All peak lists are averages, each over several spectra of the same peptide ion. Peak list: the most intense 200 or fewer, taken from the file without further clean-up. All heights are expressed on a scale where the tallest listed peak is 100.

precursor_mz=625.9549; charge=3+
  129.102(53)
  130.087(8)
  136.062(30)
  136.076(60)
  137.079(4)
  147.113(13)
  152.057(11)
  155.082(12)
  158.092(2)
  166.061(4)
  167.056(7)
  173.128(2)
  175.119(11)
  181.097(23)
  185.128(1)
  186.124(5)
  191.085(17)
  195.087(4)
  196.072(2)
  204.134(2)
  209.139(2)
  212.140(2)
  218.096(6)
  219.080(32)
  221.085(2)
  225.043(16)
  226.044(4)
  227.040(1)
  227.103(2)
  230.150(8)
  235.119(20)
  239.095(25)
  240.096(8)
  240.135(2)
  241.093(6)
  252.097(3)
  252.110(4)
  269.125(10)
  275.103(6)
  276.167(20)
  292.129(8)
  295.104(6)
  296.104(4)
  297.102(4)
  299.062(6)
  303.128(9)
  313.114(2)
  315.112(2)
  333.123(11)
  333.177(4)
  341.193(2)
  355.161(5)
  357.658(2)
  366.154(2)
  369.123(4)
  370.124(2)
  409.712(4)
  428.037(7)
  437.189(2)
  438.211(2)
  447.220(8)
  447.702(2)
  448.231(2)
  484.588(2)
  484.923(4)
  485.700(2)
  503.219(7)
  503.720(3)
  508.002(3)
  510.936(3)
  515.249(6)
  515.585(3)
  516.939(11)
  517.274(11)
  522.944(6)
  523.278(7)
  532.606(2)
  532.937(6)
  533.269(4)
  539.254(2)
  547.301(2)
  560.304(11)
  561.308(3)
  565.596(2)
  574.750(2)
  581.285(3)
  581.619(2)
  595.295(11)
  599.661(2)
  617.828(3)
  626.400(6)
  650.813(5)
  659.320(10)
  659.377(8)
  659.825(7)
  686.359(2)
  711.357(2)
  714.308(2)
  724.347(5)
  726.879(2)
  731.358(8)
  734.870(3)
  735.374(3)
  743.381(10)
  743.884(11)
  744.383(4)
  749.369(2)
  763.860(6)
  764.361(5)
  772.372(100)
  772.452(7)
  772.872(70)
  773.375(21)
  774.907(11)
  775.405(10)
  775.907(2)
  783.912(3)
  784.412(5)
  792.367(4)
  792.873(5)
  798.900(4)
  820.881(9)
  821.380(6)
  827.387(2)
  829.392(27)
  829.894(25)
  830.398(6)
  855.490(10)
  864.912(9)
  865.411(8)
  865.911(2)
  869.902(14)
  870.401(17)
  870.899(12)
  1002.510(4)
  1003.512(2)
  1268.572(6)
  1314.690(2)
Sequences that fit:
* M[+15.9949]ANPEQLEEQREETR: almost certain
Formula: C74H122N24O31S | Monoisotopic mass: 1874.8429 Da | Matched intensity: 39% | Bond coverage: 8 of 14
Annotation: 155.082: b2-CH4SO, 158.092: y1-NH3, 175.119: y1, 191.085: a2, 219.080: b2, 269.125: b3-CH4SO, 276.167: y2, 315.112: b3-H2O, 333.123: b3, 355.161: int(PEQ), 409.712: y6^2+, 515.249: y12^3+, 515.585: y12^3+ iso1, 595.295: y9^2+, 650.813: y10-NH3^2+, 659.320: y10^2+, 659.825: y10^2+ iso1, 763.860: y12-NH3^2+, 764.361: y12-NH3^2+ iso1, 772.372: y12^2+, 772.872: y12^2+ iso1, 773.375: y12^2+ iso2, 820.881: y13-NH3^2+, 821.380: y13-NH3^2+ iso1, 829.392: y13^2+, 829.894: y13^2+ iso1, 830.398: y13^2+ iso2, 864.912: y14^2+, 865.411: b8-CH4SO

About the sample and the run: The sample was taken from Escherichia coli. The peptide ions were fragmented by HCD.